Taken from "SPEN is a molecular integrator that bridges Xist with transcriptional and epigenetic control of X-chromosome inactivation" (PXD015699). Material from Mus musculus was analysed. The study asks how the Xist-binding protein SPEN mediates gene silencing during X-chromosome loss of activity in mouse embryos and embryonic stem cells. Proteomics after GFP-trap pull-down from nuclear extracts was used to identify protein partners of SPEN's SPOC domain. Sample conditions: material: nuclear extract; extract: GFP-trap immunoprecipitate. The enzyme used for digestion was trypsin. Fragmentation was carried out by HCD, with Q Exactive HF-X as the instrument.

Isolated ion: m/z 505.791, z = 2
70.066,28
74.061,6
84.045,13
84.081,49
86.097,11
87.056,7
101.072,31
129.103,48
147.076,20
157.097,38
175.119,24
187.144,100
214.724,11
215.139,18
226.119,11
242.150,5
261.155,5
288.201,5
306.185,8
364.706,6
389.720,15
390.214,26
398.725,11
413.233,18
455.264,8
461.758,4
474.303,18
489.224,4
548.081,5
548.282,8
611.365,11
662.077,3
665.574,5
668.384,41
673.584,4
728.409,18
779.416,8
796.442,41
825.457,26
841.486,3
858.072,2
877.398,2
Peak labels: 175.12 y1+ +R; 288.20 y2+ +I; 474.30 y4+ +SV; 611.37 y5+ +H; 306.19 y5++; 668.38 y6+ +G; 796.44 y7+ +Q; 398.73 y7++; 455.26 y8++ +L; 215.14 b2+ +TL; 779.42 y7-NH3+; 389.72 y7-H2O++; 390.21 y7-NH3++; 74.06 a1+; 187.14 a2+; 242.15 int LQ; 84.05 imm(Q-NH3); 86.10 imm(L/I); 101.07 imm(Q)
Candidate: TLQGHSVIR (high)
PTMs: none
Chemical formula: C43H75N15O13
Explained intensity: 55%
Cleavages seen: 7 of 8
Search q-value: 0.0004
From protein: Transcriptional repressor p66-beta (Gatad2b, Q8VHR5)
Protein's organism: Mus musculus
Observed mass: 1009.567 Da